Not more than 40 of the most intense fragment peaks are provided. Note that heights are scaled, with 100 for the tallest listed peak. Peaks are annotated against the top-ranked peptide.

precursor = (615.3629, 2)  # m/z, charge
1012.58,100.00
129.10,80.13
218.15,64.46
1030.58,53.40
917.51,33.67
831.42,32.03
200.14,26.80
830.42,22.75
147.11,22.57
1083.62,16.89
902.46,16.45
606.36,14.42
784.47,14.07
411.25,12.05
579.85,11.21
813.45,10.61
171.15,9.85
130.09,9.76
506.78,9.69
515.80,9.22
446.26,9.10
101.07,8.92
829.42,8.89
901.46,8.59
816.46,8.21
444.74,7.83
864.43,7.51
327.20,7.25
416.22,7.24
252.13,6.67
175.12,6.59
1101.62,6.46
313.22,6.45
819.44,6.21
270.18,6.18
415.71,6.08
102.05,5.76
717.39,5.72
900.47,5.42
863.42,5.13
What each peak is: y1 +K at 147.11; y2 +A at 218.15; y4 +LD at 446.26; y6 +RD at 717.39; y7 +V at 816.46; y8 +T at 917.51; y9 +L at 1030.58; y9²⁺ at 515.80; y10²⁺ +K at 579.85; b2 +AK at 200.14; b3 +L at 313.22; b7 at 784.47; b9 +LD at 1012.58; b10 +A at 1083.62; y1-H2O at 129.10; y1-NH3 at 130.09; y8-NH3 at 900.47; p-H2O²⁺ at 606.36
Plausible peptides:
1) AKLTVRDLDAK (0.99)
PTMs: none
Theoretical neutral mass: 1228.7139 Da
Precursor mass error: -2.2 ppm
Matched intensity: 69%
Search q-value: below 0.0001
Order taken from the database: R6-D7, L8-D9

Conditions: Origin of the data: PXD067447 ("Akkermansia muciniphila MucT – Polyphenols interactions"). Organism(s): Akkermansia muciniphila ATCC BAA-835. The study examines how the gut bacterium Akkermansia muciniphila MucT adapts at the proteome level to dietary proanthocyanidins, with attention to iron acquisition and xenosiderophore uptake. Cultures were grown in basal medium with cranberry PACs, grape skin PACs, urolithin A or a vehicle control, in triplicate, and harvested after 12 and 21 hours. Experimental condition: strain: MucT (ATCC BAA-835); material: cells; medium: basal medium; treatment: vehicle control; time: 12 h. For digestion, trypsin was used. For these measurements the instrument was Orbitrap Exploris 480 and fragmentation was done by HCD.